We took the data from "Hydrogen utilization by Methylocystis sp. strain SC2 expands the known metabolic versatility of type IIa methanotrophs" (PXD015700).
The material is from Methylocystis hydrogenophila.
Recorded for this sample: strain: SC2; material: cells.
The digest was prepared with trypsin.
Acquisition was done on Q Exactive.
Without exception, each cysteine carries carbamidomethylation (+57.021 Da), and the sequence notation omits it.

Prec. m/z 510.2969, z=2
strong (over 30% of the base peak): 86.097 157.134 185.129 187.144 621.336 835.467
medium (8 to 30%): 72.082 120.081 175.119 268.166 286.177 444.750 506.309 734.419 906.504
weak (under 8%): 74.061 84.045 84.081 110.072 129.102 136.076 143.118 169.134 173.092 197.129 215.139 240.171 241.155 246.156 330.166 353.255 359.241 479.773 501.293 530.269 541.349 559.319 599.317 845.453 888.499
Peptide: LATIDFLAR [0.99]
Formula: C47H78N12O13 | Monoisotopic mass: 1018.5811 Da | Share of listed intensity explained: 88% | Cleavages seen: 8 of 8 | Protein: Bifunctional metallophosphatase/5'-nucleotidase (F7D13_02635, A0ABX6EHT4) | Neutral mass: 1018.579 Da | Residues whose order the peaks leave open: none
Assignments: immonium L/I 86.10 | y(5) 621.34 | y(7) 835.47 | a(2) 157.13 | b(2) 185.13 | int. TI-CO 187.14 | y(4) 506.31 | y(6) 734.42 | y(8) 906.50 | y(8)-H2O++ 444.75 | immonium F 120.08 | b(3) 286.18 | y(1) 175.12 | b(3)-H2O 268.17 | int. TI 215.14 | int. TI-H2O 197.13 | immonium T 74.06 | y(3) 359.24 | y(8)-H2O 888.50 | y(2) 246.16 | int. AT 173.09 | prec-H2O++ 501.29 | int. TID 330.17